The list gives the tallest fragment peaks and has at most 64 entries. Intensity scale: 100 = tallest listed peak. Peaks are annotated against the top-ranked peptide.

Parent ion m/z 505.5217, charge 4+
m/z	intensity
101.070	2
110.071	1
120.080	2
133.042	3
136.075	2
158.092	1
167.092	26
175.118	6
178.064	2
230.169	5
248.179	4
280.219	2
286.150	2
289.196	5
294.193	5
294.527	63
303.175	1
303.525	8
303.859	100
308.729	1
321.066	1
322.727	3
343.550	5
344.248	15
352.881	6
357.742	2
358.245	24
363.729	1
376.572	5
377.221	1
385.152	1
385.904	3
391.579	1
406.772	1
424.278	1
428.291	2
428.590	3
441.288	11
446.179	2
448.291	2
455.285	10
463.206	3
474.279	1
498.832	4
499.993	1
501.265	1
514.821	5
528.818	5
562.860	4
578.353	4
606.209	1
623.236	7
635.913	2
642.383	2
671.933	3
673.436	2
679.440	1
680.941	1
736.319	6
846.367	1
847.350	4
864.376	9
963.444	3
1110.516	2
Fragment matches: 101.070 imm(Q), 110.071 imm(H), 120.080 imm(F), 133.042 imm(C(cam)), 158.092 y1-NH3, 175.118 y1, 230.169 intact tag, 286.150 y2-NH3, 303.175 y2, 303.859 b4^3+, 321.066 internal-C(+57.02)C(+57.02), 322.727 b2^2+, 352.881 b5^3+, 358.245 b3^2+, 385.904 b6^3+, 428.590 b7^3+, 446.179 y3-NH3, 455.285 b4^2+, 463.206 y3, 501.265 parent-NH3^4+, 528.818 b5^2+, 578.353 b6^2+, 606.209 y4-NH3, 623.236 y4, 642.383 b7^2+, 736.319 y5, 847.350 y6-NH3, 864.376 y6, 963.444 y7, 1110.516 y8
Proposed peptide: (+229.16)-K(+229.16)GAH(+57.02)FVQLC(+57.02)C(+57.02)QR
Assignment confidence: probable
Other candidates: none close
Molecular formula: C81[13C]8H145N25[15N]2O22S2
Intensity explained: 54%
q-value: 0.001
Protein's organism: Mus musculus
Measured neutral mass: 2018.058 Da

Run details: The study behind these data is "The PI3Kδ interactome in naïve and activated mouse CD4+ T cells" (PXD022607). The sample was taken from Mus musculus. Conditions of this sample: material: CD4+ T cell blasts; extract: streptavidin affinity purification; mixed: p110δ-AviTag vs control pull-down, unstimulated vs TCR-stimulated. Cleavage enzyme: trypsin. Instrument used: Q Exactive Plus. Fragmentation used: HCD.